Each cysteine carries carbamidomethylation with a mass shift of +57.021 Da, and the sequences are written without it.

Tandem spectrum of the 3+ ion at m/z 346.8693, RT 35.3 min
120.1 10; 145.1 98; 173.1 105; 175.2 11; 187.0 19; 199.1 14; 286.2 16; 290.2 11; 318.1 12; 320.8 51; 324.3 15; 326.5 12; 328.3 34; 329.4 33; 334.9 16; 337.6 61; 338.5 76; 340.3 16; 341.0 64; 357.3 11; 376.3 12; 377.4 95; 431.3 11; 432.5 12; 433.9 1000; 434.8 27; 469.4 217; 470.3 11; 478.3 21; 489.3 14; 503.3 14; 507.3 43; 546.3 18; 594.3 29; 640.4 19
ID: TALIHDGLAK, 99%
Monoisotopic mass: 1037.5869 Da; Precursor mass error: -0.8 ppm; Cleavages seen: 4 of 9; Stretches of unproven order: H5-K10
Peak annotations: 320.8 y6^2, 377.4 y7^2 +I, 433.9 y8^2 +L, 469.4 y9^2 +A, 173.1 b2 +TA, 145.1 a2, 341.0 p-18^3

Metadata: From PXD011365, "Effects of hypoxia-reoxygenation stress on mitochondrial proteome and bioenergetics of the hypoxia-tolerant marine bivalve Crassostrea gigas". organism=Magallana gigas. Sample details: material: gill mitochondria; extract: phosphoprotein-enriched mitochondrial proteins. The peptides come from proteins digested with trypsin. Ions fragmented via CID. Fragment m/z values are accurate only to about 0.5.